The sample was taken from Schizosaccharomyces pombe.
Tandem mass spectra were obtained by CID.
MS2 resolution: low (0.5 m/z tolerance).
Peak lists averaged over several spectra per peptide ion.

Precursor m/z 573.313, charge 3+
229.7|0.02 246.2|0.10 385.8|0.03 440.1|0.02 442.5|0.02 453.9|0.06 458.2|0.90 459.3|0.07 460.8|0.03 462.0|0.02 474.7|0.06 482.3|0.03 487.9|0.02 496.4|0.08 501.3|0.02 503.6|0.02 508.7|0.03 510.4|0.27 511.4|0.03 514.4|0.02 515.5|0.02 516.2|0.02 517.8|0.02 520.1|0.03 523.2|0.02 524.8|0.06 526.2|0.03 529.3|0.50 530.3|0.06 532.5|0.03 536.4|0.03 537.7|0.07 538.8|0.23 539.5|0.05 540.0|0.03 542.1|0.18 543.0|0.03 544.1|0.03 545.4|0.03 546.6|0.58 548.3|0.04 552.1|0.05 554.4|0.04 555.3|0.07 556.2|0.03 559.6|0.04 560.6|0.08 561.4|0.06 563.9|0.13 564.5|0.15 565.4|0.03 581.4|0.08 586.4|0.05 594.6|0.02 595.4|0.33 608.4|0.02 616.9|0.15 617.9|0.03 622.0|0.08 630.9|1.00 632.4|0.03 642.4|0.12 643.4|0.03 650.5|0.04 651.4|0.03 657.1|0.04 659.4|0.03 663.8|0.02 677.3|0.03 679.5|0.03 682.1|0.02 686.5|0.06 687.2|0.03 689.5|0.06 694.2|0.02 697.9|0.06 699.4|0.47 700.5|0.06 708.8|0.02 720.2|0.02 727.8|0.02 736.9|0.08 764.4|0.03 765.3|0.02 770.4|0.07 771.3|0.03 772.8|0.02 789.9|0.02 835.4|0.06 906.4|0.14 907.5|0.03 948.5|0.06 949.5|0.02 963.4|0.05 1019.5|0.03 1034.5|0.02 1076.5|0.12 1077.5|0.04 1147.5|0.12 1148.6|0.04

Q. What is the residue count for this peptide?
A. It has 17 residues.

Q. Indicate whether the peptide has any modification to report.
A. None to report.

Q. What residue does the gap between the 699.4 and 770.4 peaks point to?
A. The residue matching the gap of 71.0 is alanine (A), residue mass 71.0.

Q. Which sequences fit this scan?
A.
  IDDHIGIAIAGLAPDAR (0.99)

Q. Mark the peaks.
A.
246.2,y2
458.2,y4
459.3,y4 M+1
510.4,b10(2+)
529.3,y5
530.3,y5 M+1
538.8,b11(2+)
595.4,b12(2+)
622.0,b13-H2O(2+)
630.9,b13(2+)
642.4,y6
643.4,y6 M+1
699.4,y7
700.5,y7 M+1
764.4,b7
770.4,y8
771.3,y8 M+1
835.4,b8
948.5,b9
949.5,b9 M+1
1019.5,b10
1076.5,b11
1077.5,b11 M+1